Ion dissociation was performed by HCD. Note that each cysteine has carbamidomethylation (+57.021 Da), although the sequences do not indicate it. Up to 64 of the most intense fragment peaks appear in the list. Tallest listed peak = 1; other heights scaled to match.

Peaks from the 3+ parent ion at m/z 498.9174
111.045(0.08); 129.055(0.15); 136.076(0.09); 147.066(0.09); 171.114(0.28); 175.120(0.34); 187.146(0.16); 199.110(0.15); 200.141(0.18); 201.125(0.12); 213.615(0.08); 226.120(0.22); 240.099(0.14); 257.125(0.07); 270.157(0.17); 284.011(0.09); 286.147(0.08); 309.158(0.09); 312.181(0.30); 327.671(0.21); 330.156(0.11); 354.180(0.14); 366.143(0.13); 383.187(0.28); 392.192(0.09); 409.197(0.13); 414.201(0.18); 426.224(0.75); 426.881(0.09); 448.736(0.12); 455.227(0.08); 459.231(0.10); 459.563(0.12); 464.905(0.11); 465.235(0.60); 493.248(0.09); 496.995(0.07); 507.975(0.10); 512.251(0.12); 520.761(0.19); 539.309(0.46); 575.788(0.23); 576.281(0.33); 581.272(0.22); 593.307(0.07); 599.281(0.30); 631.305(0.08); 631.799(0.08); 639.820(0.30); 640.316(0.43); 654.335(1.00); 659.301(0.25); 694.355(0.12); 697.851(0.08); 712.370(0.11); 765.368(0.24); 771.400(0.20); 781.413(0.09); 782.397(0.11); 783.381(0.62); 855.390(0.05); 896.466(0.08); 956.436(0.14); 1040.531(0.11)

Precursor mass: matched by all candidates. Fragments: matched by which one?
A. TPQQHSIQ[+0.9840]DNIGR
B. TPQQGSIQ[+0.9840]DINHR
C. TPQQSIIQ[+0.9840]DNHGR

Answer: B
Matches (b and y ions) = 5 for A, 20 for B and 5 for C.

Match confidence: 95%
What each peak is:
175.120,y1
312.181,y2
426.224,y3
213.615,y3++
539.309,y4
270.157,y4++
654.335,y5
327.671,y5++
783.381,y6
392.192,y6++
896.466,y7
448.736,y7++
1040.531,y9
520.761,y9++
465.235,y12+++
199.110,b2
455.227,b4
512.251,b5
599.281,b6
712.370,b7
956.436,b9
409.197,y3-NH3
765.368,y6-H2O
383.187,y6-H2O++
575.788,y10-H2O++
576.281,y10-NH3++
639.820,y11-H2O++
640.316,y11-NH3++
309.158,b3-H2O
581.272,b6-H2O
694.355,b7-H2O
171.114,a2
493.248,precursor-NH3+++
201.125,internal-SI
226.120,internal-PQ
257.125,internal-QQ
354.180,internal-PQQ